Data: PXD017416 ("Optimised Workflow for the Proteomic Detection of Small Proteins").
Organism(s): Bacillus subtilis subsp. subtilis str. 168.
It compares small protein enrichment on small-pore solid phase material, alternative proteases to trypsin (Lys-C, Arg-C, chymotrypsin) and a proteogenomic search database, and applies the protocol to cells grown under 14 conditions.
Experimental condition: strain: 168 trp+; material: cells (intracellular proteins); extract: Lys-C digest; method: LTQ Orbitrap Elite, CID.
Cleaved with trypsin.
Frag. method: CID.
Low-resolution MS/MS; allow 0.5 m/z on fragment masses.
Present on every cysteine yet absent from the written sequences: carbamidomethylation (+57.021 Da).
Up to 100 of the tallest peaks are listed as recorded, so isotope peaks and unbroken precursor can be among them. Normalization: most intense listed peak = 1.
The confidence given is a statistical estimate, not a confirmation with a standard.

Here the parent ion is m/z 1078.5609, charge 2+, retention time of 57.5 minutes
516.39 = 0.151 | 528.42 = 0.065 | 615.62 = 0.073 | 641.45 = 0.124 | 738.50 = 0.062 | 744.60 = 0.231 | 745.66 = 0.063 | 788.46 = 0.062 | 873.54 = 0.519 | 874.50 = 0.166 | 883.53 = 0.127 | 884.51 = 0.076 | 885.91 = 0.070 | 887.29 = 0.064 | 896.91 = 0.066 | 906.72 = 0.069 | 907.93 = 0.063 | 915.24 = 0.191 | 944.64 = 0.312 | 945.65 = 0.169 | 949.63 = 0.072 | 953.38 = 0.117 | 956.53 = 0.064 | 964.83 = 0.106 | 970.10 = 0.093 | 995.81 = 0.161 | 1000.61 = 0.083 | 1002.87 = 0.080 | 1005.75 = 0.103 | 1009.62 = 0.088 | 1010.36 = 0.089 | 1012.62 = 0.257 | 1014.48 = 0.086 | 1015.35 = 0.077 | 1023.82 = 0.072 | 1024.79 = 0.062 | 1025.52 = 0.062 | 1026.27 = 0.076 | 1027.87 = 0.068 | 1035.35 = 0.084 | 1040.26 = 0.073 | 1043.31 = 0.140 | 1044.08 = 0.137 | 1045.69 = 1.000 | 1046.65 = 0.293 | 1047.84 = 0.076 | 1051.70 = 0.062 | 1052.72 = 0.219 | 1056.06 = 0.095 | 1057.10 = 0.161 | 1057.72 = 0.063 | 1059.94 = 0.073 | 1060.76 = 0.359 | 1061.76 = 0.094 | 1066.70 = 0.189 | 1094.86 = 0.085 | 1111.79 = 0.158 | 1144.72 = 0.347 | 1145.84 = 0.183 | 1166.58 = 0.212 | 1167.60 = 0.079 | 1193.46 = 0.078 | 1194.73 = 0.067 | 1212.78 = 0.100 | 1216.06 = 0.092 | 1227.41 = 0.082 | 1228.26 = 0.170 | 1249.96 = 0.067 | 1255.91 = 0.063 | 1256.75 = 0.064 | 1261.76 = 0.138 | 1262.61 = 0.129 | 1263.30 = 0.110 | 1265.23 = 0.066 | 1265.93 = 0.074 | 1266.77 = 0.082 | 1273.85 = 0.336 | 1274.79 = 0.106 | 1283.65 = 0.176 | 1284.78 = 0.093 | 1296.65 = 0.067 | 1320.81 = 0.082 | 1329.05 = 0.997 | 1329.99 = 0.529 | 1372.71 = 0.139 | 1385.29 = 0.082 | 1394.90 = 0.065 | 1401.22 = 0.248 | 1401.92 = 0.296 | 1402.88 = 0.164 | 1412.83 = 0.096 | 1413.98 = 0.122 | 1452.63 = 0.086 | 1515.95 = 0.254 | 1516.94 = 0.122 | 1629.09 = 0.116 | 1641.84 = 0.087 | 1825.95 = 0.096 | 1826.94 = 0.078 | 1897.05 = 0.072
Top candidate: DLVAELNQEVTAEEVNAALK [confident]
Modified residues: none | Elemental formula: C92H154N24O35 | Monoisotopic mass: 2155.1008 Da | From protein: Glyceraldehyde-3-phosphate dehydrogenase 1 (gapA, P09124) | Species: Bacillus subtilis | Precursor neutral mass: 2155.107 Da
Fragment annotation: y5 (516.39), b5 (528.42), y6 (615.62), b6 (641.45), b7-NH3 (738.50), y7 (744.60), y7 isotope (745.66), y8 (873.54), y8 isotope (874.50), b8 (883.53), b8 isotope (884.51), y17^2+ (915.24), y9 (944.64), y9 isotope (945.65), y18^2+ (964.83), b9 (1012.62), y10 (1045.69), y10 isotope (1046.65), b10 (1111.79), y11 (1144.72), y11 isotope (1145.84), b11-H2O (1194.73), b11 (1212.78), y12-NH3 (1256.75), b12-H2O (1265.93), b12-NH3 (1266.77), y12 (1273.85), y12 isotope (1274.79), b12 (1283.65), b12 isotope (1284.78), b13-H2O (1394.90), y13 (1401.92), y13 isotope (1402.88), b13 (1412.83), y14 (1515.95), y14 isotope (1516.94), y15 (1629.09), b17 (1825.95), b17 isotope (1826.94), b18 (1897.05)